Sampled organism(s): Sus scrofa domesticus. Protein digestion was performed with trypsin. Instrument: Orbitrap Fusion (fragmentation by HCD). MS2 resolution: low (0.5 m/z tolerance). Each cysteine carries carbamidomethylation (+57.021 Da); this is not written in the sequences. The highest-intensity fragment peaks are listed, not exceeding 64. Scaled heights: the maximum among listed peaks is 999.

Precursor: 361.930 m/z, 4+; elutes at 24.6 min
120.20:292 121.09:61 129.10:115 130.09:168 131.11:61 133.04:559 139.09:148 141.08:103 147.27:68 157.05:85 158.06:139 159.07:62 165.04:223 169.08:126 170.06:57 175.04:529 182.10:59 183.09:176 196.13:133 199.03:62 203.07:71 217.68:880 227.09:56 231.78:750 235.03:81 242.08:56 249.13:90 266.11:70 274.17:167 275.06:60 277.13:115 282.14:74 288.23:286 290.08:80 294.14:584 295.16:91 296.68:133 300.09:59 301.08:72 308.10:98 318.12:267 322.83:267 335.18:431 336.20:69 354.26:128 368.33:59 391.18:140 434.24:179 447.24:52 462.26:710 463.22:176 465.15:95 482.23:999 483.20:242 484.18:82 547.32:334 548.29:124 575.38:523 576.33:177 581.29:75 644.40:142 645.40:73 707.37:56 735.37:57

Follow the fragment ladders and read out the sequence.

Precursor m/z 361.930, charge 4+, neutral mass 1443.691 Da.

The y-ion series, read from the C-terminus, with a start of 19.018 (water plus a proton):
y1 175.04: +156.02 = R
y2 335.18: +160.14 = C(+57.02)
y3 482.23: +147.05 = F
y4 581.29: +99.06 = V
Interval from the last y ion to the full peptide (MH+): 863.41 = a gap, left open

Take a proton (1.007) as the start and read the b series from the N-terminus:
b2 294.14: +293.13 = a gap that may be H + R (this step gives no order)
b3 391.18: +97.04 = P
b4 462.26: +71.08 = A
b5 575.38: +113.12 = L/I
b6 735.37: +159.99 = C(+57.02)

From b 735.37, y 581.29 and the neutral mass: 129.05 = E

Combined: <gap 293.13>PALCEVFCR. These steps give only the mass of each gap. L = Leu or Ile.

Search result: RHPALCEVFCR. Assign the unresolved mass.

- RH: calculated 293.160, observed 293.13
The peptide's calculated mass is 1443.686 Da.

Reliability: confident, 99%
Fragment assignments:
* 482.23 = y3
* 231.78 = b4^2
* 462.26 = b4
* 294.14 = b2
* 175.04 = y1
* 575.38 = b5
* 335.18 = y2
* 120.20 = immonium F
* 288.23 = b5^2
* 318.12 = y2-NH3
* 483.20 = y3 isotope
* 434.24 = a4
* 463.22 = b4 isotope
* 391.18 = b3
* 158.06 = y1-NH3
* 196.13 = b3^2
* 277.13 = b2-NH3
* 129.10 = a1
* 581.29 = y4
* 266.11 = a2
* 368.33 = b6^2
* 735.37 = b6